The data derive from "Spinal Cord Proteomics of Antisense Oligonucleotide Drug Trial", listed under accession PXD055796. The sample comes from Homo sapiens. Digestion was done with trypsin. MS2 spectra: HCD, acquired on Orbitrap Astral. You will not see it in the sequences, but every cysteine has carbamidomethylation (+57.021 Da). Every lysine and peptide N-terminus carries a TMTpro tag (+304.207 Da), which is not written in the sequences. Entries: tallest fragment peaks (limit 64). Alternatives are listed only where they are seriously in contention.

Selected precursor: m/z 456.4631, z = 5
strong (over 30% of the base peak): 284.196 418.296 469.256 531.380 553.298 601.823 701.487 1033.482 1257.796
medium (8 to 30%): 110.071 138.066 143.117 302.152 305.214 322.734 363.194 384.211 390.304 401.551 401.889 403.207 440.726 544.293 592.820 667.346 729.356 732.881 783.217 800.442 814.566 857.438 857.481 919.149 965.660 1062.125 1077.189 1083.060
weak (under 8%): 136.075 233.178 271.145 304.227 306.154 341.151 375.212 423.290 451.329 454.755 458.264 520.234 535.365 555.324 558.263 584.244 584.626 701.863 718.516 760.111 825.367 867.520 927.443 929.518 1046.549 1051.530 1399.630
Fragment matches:
110.071: imm(H)
136.075: imm(Y)
284.196: int. ILG
302.152: int. GLM
305.214: tag ion
306.154: int. PAH
390.304: a1
401.551: y8+++
401.889: y8+++ isotope
403.207: int. PPAH
418.296: b1
469.256: y5++
531.380: b2
544.293: y7-H2O++
553.298: y7++
584.244: int. PAHYD
592.820: y8-H2O++
601.823: y8++
667.346: y9++
701.487: b4
800.442: y4
814.566: b5
Possible peptides:
1) LILGLMMPPAHYDAK (firm, 99%)
Modified residues: only the fixed ones
Chemical formula: C93[13C]14H174N20[15N]4O25S2
Theoretical neutral mass: 2277.2874 Da
Mass error: -3.6 ppm
Share of listed intensity explained: 52%
Bonds covered: 9 of 14
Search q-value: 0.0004
Protein: Annexin A6 (ANXA6, P08133)
Location: 428-442
Taxon: Homo sapiens